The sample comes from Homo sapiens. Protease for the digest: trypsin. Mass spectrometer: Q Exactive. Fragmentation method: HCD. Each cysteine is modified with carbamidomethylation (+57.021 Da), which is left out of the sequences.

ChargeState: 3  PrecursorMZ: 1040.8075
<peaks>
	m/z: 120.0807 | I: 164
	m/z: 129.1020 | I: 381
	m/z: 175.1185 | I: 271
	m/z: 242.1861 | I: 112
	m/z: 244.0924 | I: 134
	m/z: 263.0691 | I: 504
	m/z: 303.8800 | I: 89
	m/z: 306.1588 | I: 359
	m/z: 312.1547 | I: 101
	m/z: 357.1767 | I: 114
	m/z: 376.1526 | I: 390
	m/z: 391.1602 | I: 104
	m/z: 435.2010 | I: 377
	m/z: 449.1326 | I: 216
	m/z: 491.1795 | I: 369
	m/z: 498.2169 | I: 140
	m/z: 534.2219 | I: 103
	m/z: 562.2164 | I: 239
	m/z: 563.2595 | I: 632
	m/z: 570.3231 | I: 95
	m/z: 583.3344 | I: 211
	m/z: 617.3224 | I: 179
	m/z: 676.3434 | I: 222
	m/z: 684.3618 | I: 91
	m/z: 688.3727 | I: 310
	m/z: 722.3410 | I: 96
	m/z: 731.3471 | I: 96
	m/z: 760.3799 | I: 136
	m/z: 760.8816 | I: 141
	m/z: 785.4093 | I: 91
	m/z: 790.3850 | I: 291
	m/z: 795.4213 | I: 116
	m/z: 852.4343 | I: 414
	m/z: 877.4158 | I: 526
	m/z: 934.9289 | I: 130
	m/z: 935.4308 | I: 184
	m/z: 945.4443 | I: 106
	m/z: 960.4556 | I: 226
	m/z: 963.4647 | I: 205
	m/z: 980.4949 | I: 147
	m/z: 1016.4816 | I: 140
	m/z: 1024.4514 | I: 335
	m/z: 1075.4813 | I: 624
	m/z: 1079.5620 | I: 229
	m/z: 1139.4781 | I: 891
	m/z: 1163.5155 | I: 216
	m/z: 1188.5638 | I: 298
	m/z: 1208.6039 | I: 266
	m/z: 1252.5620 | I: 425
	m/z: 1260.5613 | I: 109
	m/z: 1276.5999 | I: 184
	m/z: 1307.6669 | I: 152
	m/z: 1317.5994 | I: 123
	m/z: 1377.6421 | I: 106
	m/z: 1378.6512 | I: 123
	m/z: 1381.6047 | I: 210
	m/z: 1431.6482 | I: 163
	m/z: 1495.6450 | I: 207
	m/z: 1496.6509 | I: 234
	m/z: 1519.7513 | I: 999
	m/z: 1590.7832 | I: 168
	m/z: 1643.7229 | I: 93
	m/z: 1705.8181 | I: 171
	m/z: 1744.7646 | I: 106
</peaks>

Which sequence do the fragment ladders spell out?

A neutral mass of 3119.401 Da follows from the precursor at m/z 1040.8075 with charge 3+.

y ladder as read from the C-terminus, with water plus a proton (19.018) as the base:
y1 175.1185: +156.1007 = R
y2 306.1588: +131.0403 = M
y3 435.2010: +129.0422 = E
y4 563.2595: +128.0585 = Q
y5 676.3434: +113.0839 = L/I
y6 790.3850: +114.0416 = N
y7 877.4158: +87.0308 = S
y8 1024.4514: +147.0356 = M(+15.99)
y9 1139.4781: +115.0267 = D
y10 1252.5620: +113.0839 = L/I
y11 1381.6047: +129.0427 = E
y12 1495.6450: +114.0403 = N
Remainder from the last y ion to MH+: 1624.76 = residues not identified by this step

b series, read from the N-terminus, starting from a proton (1.007):
b2 242.1861: +241.1788 = tentatively K + L/I, order unknown
b 570.3231: +328.1370 = residues not identified by this step
b 684.3618: +114.0387 = N
b 785.4093: +101.0475 = T
b 945.4443: +160.0350 = C(+57.02)
b 1016.4816: +71.0373 = A
b 1163.5155: +147.0339 = M(+15.99)
b 1276.5999: +113.0844 = L/I
b 1377.6421: +101.0422 = T

b 1377.6421 plus y 1495.6450 differs from the neutral mass plus two protons by 248.13 = tentatively F + T, order unknown

What the steps support is {241.1788}{328.1370}NTCAM(ox)LT{248.13}NELDM(ox)SNLQEMR; they leave the rest open. I and L are not distinguished.

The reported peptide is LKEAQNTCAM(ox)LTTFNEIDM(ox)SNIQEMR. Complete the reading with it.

241.1788 Da is LK, whose residues add up to 241.179.
328.1370 Da is EAQ, whose residues add up to 328.138.
248.13 Da is TF, whose residues add up to 248.116.
Peptide mass: 3119.403 Da (calculated).

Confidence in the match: very strong
Fragment annotation: 120.0807 -> immonium F, 175.1185 -> y1, 242.1861 -> b2, 244.0924 -> internal-NE, 263.0691 -> internal-DM(ox), 306.1588 -> y2, 357.1767 -> internal-NEI, 376.1526 -> internal-IDM(ox), 391.1602 -> internal-FNE, 435.2010 -> y3, 563.2595 -> y4, 570.3231 -> b5, 676.3434 -> y5, 684.3618 -> b6, 785.4093 -> b7, 790.3850 -> y6, 877.4158 -> y7, 934.9289 -> b16 2+, 935.4308 -> b16 2+ M+1, 945.4443 -> b8, 960.4556 -> y8-CH4SO, 1016.4816 -> b9, 1024.4514 -> y8, 1075.4813 -> y9-CH4SO, 1139.4781 -> y9, 1163.5155 -> b10, 1188.5638 -> y10-CH4SO, 1252.5620 -> y10, 1276.5999 -> b11, 1317.5994 -> y11-CH4SO, 1377.6421 -> b12, 1378.6512 -> b12 M+1, 1381.6047 -> y11, 1431.6482 -> y12-CH4SO, 1495.6450 -> y12, 1496.6509 -> y12 M+1